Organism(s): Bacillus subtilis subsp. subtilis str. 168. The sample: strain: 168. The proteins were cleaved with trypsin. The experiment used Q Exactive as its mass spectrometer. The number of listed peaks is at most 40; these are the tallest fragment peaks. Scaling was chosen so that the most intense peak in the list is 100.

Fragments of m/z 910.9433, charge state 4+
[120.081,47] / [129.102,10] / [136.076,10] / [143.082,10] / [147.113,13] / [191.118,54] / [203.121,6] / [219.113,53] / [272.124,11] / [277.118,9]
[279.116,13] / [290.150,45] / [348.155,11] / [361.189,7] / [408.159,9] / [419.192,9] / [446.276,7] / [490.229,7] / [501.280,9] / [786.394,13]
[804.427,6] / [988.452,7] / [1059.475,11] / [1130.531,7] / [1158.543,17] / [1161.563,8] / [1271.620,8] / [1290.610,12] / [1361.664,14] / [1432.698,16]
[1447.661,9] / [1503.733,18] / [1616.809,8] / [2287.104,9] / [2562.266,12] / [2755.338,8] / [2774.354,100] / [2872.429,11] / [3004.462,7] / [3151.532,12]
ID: AFAAEFMVPDFKQEDQAVIAAAEELDKDDWLK (99%)
Molecular formula: C165H246N38O53S; Monoisotopic mass: 3639.7443 Da; Mass error: -0.1 ppm; Explained intensity: 81%; Backbone bonds with an ion: 16 of 31; Neutral mass: 3639.744 Da; Order not fixed by the main ion series: A1-F2, M7-V8, P9-D10, F11-K12, Q13-V18, E23-D26, K27-D29, W30-L31
Peak assignments:
147.113  y1
446.276  y3
804.427  y6
1290.610  y10
1361.664  y11
1432.698  y12
1503.733  y13
1616.809  y14
2287.104  y20
2562.266  y22
2774.354  y24
3004.462  y26
3151.532  y27
219.113  b2
290.150  b3
361.189  b4
490.229  b5
129.102  y1-H2O
191.118  a2
143.082  int(AA)
272.124  int(AAE)
277.118  int(EF)
279.116  int(FM)
348.155  int(AEF)
408.159  int(EFM)
419.192  int(FAAE)
120.081  imm(F)